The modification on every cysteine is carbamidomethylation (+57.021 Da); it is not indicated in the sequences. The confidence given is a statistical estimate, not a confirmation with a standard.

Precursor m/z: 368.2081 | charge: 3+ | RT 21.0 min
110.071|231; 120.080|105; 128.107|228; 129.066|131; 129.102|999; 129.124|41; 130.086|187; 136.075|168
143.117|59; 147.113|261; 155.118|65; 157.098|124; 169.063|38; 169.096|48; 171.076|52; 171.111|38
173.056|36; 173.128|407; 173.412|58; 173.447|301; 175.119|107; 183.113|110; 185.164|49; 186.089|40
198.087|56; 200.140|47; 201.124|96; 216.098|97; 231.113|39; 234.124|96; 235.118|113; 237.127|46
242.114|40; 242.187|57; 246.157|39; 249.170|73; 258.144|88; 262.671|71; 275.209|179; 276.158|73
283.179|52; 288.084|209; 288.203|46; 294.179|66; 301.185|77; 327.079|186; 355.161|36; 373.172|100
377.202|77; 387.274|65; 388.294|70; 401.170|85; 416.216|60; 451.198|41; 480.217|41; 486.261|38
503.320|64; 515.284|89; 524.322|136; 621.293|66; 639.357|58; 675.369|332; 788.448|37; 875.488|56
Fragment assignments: {"129.10": "a2", "130.09": "y1-NH3", "147.11": "y1", "157.10": "b2", "198.09": "int GAS-H2O", "200.14": "a3", "216.10": "int GAS", "258.14": "int SIG", "275.21": "y2", "288.08": "int GDD", "373.17": "int SIGD", "388.29": "y3", "401.17": "int IGDD", "503.32": "y4", "675.37": "y6", "788.45": "y7", "875.49": "y8"}
Match: VGASIGDDLKK (secure, 99%)
Calculated mass: 1101.6030 Da | Mass error: -0.5 ppm | Share of listed intensity explained: 42% | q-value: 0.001 | Species: Fusobacterium nucleatum | Neutral mass: 1101.602 Da | Residues the ladder does not order: V1-G2, G6-D7

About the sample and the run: The material is from Fusobacterium nucleatum subsp. nucleatum ATCC 23726. Conditions of this sample: strain: ATCC 23726. The digest was prepared with trypsin. Mass spectrometer Orbitrap Fusion, fragmentation HCD.